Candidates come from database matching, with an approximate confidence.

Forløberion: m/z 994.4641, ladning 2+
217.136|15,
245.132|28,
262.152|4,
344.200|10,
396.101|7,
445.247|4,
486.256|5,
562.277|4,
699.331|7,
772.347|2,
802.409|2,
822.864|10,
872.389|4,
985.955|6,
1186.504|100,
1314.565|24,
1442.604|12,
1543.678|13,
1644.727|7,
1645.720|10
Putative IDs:
  MLVTTQQPTC[+57.0215]EHNWSR [high]
Modified residues: carbamidomethylation on C10; Mass error: +4.8 ppm; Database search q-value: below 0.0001; Organism: Pseudomonas putida
Assignments: y9 at 1186.504, b2 at 245.132, y10 at 1314.565, a2 at 217.136, y12 at 1543.678, y11 at 1442.604, y13 iso1 at 1645.720, y13^2 at 822.864, b3 at 344.200, y13 at 1644.727, y5 at 699.331, p-NH3^2 at 985.955, b4 at 445.247, y2 at 262.152, y14^2 at 872.389, y4 at 562.277, y12^2 at 772.347, b7 at 802.409

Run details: The specimen is from Pseudomonas putida KT2440. Experimental condition: strain: PaW85 (KT2440 isogenic); material: whole cells; genotype: rluA deletion; medium: M9 glucose + casamino acids; time: mid-log phase. Digest: trypsin. Which instrument? LTQ Orbitrap XL.